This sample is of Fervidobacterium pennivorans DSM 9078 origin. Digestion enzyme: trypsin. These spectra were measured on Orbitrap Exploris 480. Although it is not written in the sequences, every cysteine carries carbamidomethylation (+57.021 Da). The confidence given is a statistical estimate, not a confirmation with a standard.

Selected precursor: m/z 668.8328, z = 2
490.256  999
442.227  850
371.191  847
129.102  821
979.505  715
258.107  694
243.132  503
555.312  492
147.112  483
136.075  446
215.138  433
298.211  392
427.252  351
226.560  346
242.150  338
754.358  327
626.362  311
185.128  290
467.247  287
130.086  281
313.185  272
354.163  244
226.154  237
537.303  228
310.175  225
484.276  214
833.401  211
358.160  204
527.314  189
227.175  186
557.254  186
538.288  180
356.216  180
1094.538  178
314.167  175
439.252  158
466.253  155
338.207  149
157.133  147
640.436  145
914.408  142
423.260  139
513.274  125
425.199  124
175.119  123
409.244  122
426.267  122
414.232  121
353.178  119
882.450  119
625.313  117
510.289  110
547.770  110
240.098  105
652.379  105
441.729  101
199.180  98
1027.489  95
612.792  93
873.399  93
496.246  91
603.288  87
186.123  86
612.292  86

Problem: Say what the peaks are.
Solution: 490.256 -> y8++, 442.227 -> int(PKES), 129.102 -> y1-H2O+, 979.505 -> y8+, 243.132 -> b2+, 147.112 -> y1+, 136.075 -> immonium Y, 215.138 -> a2+, 754.358 -> y6+, 130.086 -> y1-NH3+, 310.175 -> y2+, 358.160 -> b3+, 557.254 -> int(PKESD), 538.288 -> y4+, 1094.538 -> y9+, 914.408 -> b8+, 423.260 -> y3+, 882.450 -> y7+, 625.313 -> y5+, 547.770 -> y9++, 441.729 -> y7++, 1027.489 -> b9+, 612.792 -> y10++ isotope, 603.288 -> y10-H2O++, 612.292 -> y10++

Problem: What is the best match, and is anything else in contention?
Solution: IEDPKESDLYK
Chance of being right: 0.99

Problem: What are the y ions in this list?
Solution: y1, y2, y3, y4, y5, y6, y7, y8, y9 and y10.

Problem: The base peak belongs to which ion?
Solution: Ion y8++ is the peak at m/z 490.256: the last 8 residues (PKESDLYK), charge 2+.

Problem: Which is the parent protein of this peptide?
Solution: Lon protease (lon, H9UA14), residues 88 to 98.

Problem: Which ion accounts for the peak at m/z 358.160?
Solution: m/z 358.160 represents b3+, namely the first 3 residues (IED), charge 1+.